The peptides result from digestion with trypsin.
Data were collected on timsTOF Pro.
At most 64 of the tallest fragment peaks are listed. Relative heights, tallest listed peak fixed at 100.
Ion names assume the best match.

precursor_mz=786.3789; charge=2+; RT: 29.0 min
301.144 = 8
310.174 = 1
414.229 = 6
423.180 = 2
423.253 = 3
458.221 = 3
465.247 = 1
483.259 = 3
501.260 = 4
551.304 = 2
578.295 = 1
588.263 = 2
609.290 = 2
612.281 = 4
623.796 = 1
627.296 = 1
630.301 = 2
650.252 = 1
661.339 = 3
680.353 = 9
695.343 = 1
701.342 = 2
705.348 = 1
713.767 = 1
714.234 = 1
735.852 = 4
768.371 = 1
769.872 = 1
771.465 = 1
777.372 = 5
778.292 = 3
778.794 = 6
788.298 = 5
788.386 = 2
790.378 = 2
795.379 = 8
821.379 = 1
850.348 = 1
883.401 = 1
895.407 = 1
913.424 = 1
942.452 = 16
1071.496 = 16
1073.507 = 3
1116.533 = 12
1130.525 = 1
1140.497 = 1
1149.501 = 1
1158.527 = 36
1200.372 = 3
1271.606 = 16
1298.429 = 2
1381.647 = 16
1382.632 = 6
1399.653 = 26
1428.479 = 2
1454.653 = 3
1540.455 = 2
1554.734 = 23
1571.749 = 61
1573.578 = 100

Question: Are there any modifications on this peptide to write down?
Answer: None to report.

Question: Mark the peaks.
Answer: y2 +YK at 310.174, y3 +L at 423.253, y4 +Q at 551.304, y5 +E at 680.353, y6 +D at 795.379, y7 +F at 942.452, y8 +E at 1071.496, y9 +S at 1158.527, y10 +L at 1271.606, y11 +Q at 1399.653, y12++ +A at 735.852, b3 +TAQ at 301.144, b4 +L at 414.229, b5 +S at 501.260, b6 +E at 630.301, b7 +F at 777.372, b10 +DEQ at 1149.501, y9-H2O at 1140.497, y10-H2O++ at 627.296, y11-H2O at 1381.647, y11-NH3 at 1382.632, b5-H2O at 483.259, b6-H2O at 612.281, precursor at 1571.749, int(QLSE) at 458.221

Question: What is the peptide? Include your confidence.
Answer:
  TAQLSEFDEQLYK (99%)

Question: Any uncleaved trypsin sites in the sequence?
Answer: There are none.

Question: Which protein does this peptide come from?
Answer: serine--tRNA ligase (PDIGIT_LOCUS6371, A0A9W4XIY0), residues 215 to 227.